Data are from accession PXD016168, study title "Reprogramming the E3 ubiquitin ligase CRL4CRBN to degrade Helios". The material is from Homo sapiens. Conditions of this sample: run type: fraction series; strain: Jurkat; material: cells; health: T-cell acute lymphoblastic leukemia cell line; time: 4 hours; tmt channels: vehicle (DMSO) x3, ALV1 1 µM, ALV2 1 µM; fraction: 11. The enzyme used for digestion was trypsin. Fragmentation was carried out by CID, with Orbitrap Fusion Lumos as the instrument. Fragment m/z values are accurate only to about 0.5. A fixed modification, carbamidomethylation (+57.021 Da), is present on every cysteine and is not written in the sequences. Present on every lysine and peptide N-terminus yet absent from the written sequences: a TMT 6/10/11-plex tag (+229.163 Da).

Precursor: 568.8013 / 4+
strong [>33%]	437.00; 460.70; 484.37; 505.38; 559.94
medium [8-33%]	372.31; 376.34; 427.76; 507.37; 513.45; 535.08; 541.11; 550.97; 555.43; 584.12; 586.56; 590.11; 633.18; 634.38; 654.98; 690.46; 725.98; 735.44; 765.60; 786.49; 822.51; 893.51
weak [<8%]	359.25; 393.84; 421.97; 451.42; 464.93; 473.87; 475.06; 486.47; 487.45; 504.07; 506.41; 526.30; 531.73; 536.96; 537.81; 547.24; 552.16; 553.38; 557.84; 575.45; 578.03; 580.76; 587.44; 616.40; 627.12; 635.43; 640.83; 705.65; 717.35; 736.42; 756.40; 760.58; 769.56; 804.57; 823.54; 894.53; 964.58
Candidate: RELDVEEAHAASTEEK
P(correct): 0.99
Other contenders: none close
PTMs: only the fixed ones
Chemical formula: C90[13C]8H160N24[15N]2O35
Mass error: +0.5 ppm
Backbone bonds with an ion: 10 of 15
From protein: m7GpppX diphosphatase (DCPS, Q96C86)
Taxon: Homo sapiens
Neutral mass: 2271.176 Da
Ion assignments:
* 484.37 = b11+++
* 460.70 = b10+++
* 437.00 = b9+++
* 505.38 = y2
* 590.11 = b14+++
* 513.45 = b12+++
* 586.56 = b8++
* 634.38 = y3
* 550.97 = b7++
* 633.18 = b15+++
* 822.51 = y5
* 654.98 = b9++
* 372.31 = b4++
* 376.34 = y1
* 735.44 = y4
* 725.98 = b11++
* 893.51 = y6
* 690.46 = b10++
* 765.60 = y12++
* 823.54 = y5 M+1
* 769.56 = b12++
* 635.43 = y3 M+1
* 506.41 = y2 M+1
* 616.40 = y3-H2O
* 736.42 = y4 M+1
* 964.58 = y7
* 894.53 = y6 M+1